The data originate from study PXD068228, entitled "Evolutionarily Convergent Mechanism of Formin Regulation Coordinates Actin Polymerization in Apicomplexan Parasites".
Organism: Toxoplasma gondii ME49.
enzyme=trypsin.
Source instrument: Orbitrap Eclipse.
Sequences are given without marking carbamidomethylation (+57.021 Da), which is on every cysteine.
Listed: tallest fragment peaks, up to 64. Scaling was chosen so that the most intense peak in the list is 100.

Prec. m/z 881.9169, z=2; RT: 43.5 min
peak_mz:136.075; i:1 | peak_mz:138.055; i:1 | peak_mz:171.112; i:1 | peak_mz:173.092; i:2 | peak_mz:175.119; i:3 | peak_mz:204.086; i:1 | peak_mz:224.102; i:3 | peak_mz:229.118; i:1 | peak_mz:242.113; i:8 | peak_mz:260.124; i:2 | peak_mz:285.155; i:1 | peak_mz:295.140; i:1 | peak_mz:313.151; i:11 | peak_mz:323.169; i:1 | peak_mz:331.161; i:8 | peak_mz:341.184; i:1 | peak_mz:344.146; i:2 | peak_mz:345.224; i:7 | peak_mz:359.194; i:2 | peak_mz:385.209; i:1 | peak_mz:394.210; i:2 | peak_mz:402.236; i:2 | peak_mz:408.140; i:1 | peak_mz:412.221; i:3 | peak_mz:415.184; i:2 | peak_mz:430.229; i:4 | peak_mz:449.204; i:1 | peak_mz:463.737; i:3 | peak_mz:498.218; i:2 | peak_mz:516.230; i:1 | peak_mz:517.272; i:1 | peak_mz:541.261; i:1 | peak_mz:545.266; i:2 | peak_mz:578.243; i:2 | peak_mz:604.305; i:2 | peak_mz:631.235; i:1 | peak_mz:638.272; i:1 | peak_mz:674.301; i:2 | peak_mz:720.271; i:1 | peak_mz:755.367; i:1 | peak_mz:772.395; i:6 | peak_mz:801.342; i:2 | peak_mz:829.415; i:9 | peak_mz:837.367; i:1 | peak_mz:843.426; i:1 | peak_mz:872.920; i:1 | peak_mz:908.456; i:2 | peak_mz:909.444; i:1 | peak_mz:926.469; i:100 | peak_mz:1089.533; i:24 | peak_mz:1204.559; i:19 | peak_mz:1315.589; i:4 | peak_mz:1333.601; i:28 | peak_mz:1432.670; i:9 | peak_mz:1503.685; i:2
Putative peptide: ASTAVEDYPGPASGDAVR (secure, 99%)
PTMs: none; Elemental formula: C74H115N21O29; Share of listed intensity explained: 91%; Bonds covered: 12 of 17; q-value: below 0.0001; Protein's organism: Toxoplasma gondii; Order taken from the database: A1-T3, P11-A12, G14-D15, A16-V17
Fragment ions: y(1) = 175.119; y(3) = 345.224; y(5) = 517.272; y(6) = 604.305; y(8) = 772.395; y(9) = 829.415; y(10) = 926.469; y(10)²⁺ = 463.737; y(11) = 1089.533; y(11)²⁺ = 545.266; y(12) = 1204.559; y(13) = 1333.601; y(14) = 1432.670; b(3) = 260.124; b(4) = 331.161; b(5) = 430.229; b(7) = 674.301; b(8) = 837.367; y(8)-NH3 = 755.367; y(10)-H2O = 908.456; y(10)-NH3 = 909.444; y(13)-H2O = 1315.589; b(3)-H2O = 242.113; b(4)-H2O = 313.151; b(5)-H2O = 412.221; b(6)-H2O = 541.261; a(5) = 402.236; int. AV = 171.112; int. TA = 173.092; int. VE = 229.118; int. PGPA = 323.169; int. VED = 344.146; int. STAV = 359.194; int. EDY = 408.140; int. AVED = 415.184; Y immonium = 136.075